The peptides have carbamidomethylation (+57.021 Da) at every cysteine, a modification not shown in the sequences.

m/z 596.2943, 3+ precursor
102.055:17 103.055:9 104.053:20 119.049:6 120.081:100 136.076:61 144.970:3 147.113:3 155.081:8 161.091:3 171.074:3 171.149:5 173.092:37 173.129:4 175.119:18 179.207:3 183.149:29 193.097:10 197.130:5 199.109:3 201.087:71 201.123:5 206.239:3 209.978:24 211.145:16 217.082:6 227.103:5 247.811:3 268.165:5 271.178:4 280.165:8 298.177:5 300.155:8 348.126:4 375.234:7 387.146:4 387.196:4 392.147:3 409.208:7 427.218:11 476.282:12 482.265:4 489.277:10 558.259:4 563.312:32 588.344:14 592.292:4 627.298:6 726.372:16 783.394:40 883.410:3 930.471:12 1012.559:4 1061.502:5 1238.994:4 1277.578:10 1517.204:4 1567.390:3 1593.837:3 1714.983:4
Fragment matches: 120.081 imm(F) | 201.087 b2+ | 136.076 imm(Y) | 783.394 y7+ | 173.092 a2+ | 563.312 y5+ | 183.149 internal PL-CO | 104.053 imm(M) | 175.119 y1+ | 102.055 imm(E) | 726.372 b7+ | 211.145 internal PL | 930.471 y8+ | 476.282 y4+ | 427.218 internal PLSE | 1277.578 y11+ | 280.165 internal PLS-H2O | 300.155 b3+ | 375.234 y3+ | 217.082 internal SE | 1061.502 b10+ | 201.123 internal LS | 298.177 internal PLS | 197.130 internal VP | 271.178 y2-NH3+ | 173.129 internal LS-CO | 558.259 internal PLSEM
Top candidate: AEVPLSEMFGYSTSLR
Probability: 99%
Chemical formula: C79H123N19O26S
Monoisotopic mass: 1785.8607 Da
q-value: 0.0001
From protein: Elongation factor G (fusA, Q0K611)
Protein positions: 654-669
Observed mass: 1785.861 Da
Order taken from the database: A1-E2, P4-L5, S6-E7, S14-L15

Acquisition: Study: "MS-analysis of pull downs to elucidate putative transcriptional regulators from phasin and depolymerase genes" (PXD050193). In terms of species, the sample is from Cupriavidus necator H16. Proteolytic enzyme: trypsin. Run on Q Exactive HF. Fragment m/z values are singly charged equivalents where a charge could be assigned, and as recorded otherwise.